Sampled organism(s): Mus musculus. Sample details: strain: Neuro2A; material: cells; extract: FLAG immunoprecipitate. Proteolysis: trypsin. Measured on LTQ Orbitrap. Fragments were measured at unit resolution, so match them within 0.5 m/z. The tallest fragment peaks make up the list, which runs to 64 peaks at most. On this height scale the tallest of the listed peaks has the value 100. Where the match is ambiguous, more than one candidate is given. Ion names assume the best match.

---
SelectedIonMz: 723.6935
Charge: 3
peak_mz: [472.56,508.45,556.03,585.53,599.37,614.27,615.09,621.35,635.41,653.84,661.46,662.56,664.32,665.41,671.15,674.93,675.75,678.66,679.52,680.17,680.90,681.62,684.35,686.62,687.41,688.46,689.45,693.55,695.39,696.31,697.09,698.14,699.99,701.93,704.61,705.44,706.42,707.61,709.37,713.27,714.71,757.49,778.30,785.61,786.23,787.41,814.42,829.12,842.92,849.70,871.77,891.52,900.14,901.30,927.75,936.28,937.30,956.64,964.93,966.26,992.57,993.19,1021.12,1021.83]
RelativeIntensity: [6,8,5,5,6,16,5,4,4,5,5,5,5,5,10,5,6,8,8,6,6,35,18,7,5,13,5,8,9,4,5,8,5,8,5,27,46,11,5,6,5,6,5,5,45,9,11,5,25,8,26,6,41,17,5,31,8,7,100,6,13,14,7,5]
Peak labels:
y10++: 614.27
y13++ +ETL: 786.23
y14++ +I: 842.92
y15++ +D: 900.14
y16++ +E: 964.93
b6+: 599.37
b13++: 693.55
b16++ +LDQ: 871.77
b13-H2O++: 684.35
y11++ or y5+: 671.15
Interpretation: AGIEDIETLENLSLDQH(+57.02)SK, probability 30%; else AGIEDIETLE(+57.02)NLSLDQHSK, probability 10%; else (+57.02)-AGIEDIETLENLSLDQHSK, probability 10%; else AGIEDIE(+57.02)TLENLSLDQHSK, probability 5%